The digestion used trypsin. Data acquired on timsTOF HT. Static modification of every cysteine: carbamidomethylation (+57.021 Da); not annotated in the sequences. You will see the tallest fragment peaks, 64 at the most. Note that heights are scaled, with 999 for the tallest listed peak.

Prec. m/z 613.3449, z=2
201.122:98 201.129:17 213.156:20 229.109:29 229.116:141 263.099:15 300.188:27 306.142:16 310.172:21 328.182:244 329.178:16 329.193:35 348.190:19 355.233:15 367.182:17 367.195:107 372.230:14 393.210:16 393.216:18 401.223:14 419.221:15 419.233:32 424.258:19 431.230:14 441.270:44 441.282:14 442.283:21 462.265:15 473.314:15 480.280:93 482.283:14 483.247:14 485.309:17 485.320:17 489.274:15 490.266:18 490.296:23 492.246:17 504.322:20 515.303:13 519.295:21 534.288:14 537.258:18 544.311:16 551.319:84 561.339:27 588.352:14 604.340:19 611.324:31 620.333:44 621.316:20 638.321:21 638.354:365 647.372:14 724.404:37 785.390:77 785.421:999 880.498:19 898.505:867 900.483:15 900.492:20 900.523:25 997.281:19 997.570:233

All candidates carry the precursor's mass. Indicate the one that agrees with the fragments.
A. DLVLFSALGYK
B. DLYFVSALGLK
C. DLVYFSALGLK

Choice A (DLVLFSALGYK). Match counts for b and y ions: 12 for A, 3 for B and 5 for C.

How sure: confident
Annotation: 310.172 y2+, 367.195 y3+, 480.280 y4+, 551.319 y5+, 638.354 y6+, 785.421 y7+, 393.216 y7++, 898.505 y8+, 997.570 y9+, 229.116 b2+, 328.182 b3+, 441.270 b4+, 534.288 y5-NH3+, 620.333 y6-H2O+, 621.316 y6-NH3+, 880.498 y8-H2O+, 201.122 a2+, 300.188 a3+, 604.340 precursor-H2O++, 306.142 internal-FSA, 348.190 internal-LFS, 473.314 internal-LVLF